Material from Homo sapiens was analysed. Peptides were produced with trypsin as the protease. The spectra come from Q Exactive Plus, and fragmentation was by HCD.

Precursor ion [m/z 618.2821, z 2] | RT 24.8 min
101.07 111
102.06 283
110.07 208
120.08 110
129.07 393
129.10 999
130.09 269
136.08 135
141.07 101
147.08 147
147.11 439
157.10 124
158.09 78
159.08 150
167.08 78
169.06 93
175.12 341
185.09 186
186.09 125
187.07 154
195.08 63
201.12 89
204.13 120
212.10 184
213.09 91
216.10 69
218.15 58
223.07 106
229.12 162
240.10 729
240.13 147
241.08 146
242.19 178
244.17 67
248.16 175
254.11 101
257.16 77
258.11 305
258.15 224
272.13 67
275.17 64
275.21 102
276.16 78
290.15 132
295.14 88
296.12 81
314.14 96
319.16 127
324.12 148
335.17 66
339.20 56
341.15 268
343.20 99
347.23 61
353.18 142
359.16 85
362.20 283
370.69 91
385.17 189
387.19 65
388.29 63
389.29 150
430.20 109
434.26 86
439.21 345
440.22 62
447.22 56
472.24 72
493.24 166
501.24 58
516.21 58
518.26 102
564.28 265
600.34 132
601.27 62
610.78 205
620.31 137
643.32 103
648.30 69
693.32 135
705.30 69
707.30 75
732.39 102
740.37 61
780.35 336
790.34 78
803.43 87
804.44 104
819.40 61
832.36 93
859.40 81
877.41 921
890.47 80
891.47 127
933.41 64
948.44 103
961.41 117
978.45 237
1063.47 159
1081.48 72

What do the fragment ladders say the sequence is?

The 2+ precursor at m/z 618.2821 corresponds to a neutral mass of 1234.550 Da.

Take water plus a proton (19.018) as the start and read the y series from the C-terminus:
y1 147.11: +128.09 = K
y2 275.17: +128.06 = Q
y3 362.20: +87.03 = S
y4 493.24: +131.04 = M
y5 564.28: +71.04 = A
y6 693.32: +129.04 = E
y7 780.35: +87.03 = S
y8 877.41: +97.06 = P
y9 978.45: +101.04 = T
Last y ion to whole peptide (MH+): 257.11 = a gap consistent with A + W, or E + Q

b-ion ladder, read starting at the N-terminus, from a single proton (1.007):
b2 258.11: +257.10 = a gap consistent with A + W, or C(+57.02) + P, or E + Q
b3 359.16: +101.05 = T

So far the sequence reads {257.10}TPSEAMSQK, with masses in place of the unread parts.

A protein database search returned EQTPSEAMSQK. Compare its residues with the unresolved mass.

257.10 = EQ (calculated 257.101)
Peptide mass: 1234.550 Da (calculated).

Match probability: 99%
What each peak is: 129.10 y1-H2O, 877.41 y8, 240.10 b2-H2O, 147.11 y1, 439.21 y8++, 780.35 y7, 258.11 b2, 362.20 y3, 102.06 a1, 130.09 y1-NH3, 341.15 b3-H2O, 564.28 y5, 978.45 y9, 258.15 y2-NH3, 385.17 int. PSEA, 493.24 y4, 241.08 b2-NH3, 693.32 y6, 101.07 Imm-Q, 314.14 int. PSE, 359.16 b3, 859.40 y8-H2O, 296.12 int. PSE-H2O, 257.16 y2-H2O, 275.17 y2